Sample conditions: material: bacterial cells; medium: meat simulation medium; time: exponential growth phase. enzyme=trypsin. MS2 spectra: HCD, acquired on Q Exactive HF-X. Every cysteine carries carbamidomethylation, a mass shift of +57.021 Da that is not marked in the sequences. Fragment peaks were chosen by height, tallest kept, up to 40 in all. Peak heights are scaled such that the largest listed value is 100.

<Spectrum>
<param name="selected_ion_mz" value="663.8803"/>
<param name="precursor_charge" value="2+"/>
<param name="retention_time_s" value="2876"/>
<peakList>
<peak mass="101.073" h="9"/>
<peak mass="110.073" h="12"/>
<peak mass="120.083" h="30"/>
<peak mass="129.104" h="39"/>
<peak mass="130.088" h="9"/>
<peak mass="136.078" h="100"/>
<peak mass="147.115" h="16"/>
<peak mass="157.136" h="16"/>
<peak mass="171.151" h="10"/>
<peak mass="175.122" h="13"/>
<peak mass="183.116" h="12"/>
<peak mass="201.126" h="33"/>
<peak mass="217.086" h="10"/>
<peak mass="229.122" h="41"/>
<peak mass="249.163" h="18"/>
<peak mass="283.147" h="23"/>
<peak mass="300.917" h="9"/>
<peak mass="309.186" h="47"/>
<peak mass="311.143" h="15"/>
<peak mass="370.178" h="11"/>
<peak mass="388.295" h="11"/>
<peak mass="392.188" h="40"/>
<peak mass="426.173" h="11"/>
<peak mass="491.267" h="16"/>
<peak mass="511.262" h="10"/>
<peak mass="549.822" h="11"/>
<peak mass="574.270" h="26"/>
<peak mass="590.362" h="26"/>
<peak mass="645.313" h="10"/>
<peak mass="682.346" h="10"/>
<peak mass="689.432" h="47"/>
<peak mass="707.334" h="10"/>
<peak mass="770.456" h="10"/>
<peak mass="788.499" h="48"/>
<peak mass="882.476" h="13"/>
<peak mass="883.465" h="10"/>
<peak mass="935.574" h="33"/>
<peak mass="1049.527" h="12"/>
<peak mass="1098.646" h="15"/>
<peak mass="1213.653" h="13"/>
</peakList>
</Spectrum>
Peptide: IDYFVVSDKLK 0.99
Elemental formula: C63H99N13O18 | Calculated mass: 1325.7231 Da | Mass error: +17.3 ppm | Bond coverage: 8 of 10 | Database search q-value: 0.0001 | From protein: Apurinic/apyrimidinic endonuclease (xth, A0A1D2LXK3) | Residues: 215-225 | Organism: Brochothrix thermosphacta
Assignments: y1 147.12; y3 388.30; y5 590.36; y6 689.43; y7 788.50; y8 935.57; y9 1098.65; y9++ 549.82; y10 1213.65; b2 229.12; b3 392.19; y1-H2O 129.10; y1-NH3 130.09; a2 201.13; int YF-CO 283.15; int YF 311.14; int DYF 426.17; immonium F 120.08; immonium Y 136.08